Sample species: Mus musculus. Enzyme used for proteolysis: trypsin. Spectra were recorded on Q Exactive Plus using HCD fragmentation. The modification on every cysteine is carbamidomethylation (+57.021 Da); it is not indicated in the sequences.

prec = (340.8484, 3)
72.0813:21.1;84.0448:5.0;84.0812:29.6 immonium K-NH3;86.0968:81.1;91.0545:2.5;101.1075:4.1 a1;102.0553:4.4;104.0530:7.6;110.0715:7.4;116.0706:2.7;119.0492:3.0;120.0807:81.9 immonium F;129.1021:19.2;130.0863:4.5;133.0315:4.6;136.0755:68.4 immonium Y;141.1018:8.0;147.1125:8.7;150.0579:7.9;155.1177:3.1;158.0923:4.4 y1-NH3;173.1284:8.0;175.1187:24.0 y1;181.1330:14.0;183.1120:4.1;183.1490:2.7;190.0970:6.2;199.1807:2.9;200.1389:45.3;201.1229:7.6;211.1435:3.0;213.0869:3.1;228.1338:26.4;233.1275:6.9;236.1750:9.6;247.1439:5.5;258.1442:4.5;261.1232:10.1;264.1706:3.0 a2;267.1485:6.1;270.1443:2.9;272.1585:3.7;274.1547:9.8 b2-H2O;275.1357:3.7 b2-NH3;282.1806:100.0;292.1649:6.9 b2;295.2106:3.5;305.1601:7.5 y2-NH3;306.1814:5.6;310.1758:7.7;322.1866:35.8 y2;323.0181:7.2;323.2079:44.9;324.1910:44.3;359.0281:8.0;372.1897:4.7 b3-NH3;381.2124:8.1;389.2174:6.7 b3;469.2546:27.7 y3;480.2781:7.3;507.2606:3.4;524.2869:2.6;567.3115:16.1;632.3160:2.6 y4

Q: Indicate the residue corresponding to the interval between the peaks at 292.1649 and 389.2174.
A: The spacing of 97.0525 matches proline (P), whose residue mass is 97.0528.

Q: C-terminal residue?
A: Residue: arginine (R).

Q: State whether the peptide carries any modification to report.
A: No, none.

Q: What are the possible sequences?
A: KYPYFFR
Chance of being right: 99%

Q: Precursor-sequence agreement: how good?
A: Since the calculated m/z is 340.8482, the error works out to +0.5 ppm.

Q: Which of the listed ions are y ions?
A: y1, y2, y3 and y4.